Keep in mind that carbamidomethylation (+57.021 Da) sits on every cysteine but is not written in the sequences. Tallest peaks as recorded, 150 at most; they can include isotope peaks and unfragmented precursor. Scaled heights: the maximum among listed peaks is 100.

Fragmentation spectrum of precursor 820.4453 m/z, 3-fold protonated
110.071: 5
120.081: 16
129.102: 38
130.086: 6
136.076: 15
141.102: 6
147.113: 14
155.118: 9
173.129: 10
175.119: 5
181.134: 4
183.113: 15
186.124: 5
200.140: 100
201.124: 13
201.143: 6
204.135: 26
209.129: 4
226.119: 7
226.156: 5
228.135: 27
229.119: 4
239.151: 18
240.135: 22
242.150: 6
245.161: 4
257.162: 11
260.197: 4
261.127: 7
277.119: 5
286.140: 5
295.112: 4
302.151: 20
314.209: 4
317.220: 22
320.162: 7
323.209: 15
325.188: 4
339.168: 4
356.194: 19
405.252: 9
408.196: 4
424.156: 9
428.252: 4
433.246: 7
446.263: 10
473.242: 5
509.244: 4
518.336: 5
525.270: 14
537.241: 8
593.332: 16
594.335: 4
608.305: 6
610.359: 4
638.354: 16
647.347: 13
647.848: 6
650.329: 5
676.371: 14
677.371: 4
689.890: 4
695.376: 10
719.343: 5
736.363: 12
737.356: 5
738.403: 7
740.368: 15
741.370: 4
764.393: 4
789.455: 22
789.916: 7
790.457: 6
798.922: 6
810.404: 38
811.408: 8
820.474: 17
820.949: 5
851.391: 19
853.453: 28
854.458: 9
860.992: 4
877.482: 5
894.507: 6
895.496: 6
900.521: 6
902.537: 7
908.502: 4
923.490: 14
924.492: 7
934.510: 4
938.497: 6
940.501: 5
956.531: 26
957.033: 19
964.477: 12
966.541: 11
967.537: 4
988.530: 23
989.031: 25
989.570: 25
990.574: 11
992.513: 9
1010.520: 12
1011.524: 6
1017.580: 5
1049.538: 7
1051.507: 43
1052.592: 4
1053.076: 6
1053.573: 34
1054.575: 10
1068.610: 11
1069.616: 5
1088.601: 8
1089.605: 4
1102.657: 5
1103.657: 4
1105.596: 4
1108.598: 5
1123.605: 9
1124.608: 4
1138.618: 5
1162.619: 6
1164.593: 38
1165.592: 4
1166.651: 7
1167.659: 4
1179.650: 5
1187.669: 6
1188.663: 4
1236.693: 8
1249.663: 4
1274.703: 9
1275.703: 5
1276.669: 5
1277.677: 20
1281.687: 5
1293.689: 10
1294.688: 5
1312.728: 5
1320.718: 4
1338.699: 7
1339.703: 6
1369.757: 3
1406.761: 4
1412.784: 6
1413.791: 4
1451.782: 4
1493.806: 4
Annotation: F immonium = 120.081; y1-H2O = 129.102; y1-NH3 = 130.086; y1 = 147.113; internal-IS-CO = 173.129; internal-IS-H2O = 183.113; y2-H2O = 186.124; a2 = 200.140; internal-IS = 201.124; a2 13C = 201.143; y2 = 204.135; internal-KP = 226.156; b2 = 228.135; internal-DL = 229.119; internal-IQ = 242.150; internal-QK = 257.162; internal-LM[Oxidation] = 261.127; internal-FE = 277.119; internal-DLG = 286.140; internal-M[Oxidation]F = 295.112; internal-ISI = 314.209; y3 = 317.220; internal-KPP = 323.209; b3-NH3 = 339.168; b3 = 356.194; internal-LM[Oxidation]F = 408.196; internal-M[Oxidation]FE = 424.156; y4-H2O = 428.252; y4 = 446.263; internal-PPKSD = 525.270; internal-LM[Oxidation]FE = 537.241; y5 = 593.332; y5 13C = 594.335; internal-PPKSDL = 638.354; b12^2 = 647.347; b12^2 13C = 647.848; y6-CH4SO = 676.371; y6-CH4SO 13C = 677.371; b13-NH3^2 = 695.376; b14-H2O^2 = 738.403; y6 = 740.368; y6 13C = 741.370; b7-NH3 = 789.455; b7-NH3 13C = 790.457; y7 = 853.453; y7 13C = 854.458; y8-CH4SO = 902.537; y18-CH4SO^2 = 956.531; y18-CH4SO^2 13C = 957.033; y8 = 966.541; y8 13C = 967.537; y18^2 = 988.530; y18^2 13C = 989.031; y9-CH4SO = 989.570; y9-CH4SO 13C = 990.574; y19^2 = 1052.592; y9 = 1053.573; y9 13C = 1054.575; y10-CH4SO = 1102.657; y10-CH4SO 13C = 1103.657; y10 = 1166.651; y10 13C = 1167.659; y12-CH4SO = 1274.703; y12-CH4SO 13C = 1275.703; b12-NH3 = 1276.669; y11 = 1281.687; b12 = 1293.689; b12 13C = 1294.688; y12 = 1338.699; y12 13C = 1339.703; b13 = 1406.761; y13 = 1451.782; b14 = 1493.806
Best candidate: NIQKPPKSDLGDISILM[Oxidation]FEIGK [99%]
Modifications: oxidation on M17
Elemental formula: C110H183N27O34S
Calculated mass: 2458.3141 Da
Precursor error: -0.0 ppm
Explained intensity: 58%
Stretches of unproven order: N1-I2, P5-D9

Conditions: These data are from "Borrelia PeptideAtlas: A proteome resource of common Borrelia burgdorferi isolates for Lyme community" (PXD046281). The sample was obtained from Borreliella burgdorferi. The sample: run type: fraction series; strain: B31-5A4; extract: total proteome, high pH reversed-phase fractionation; fraction: fraction 11.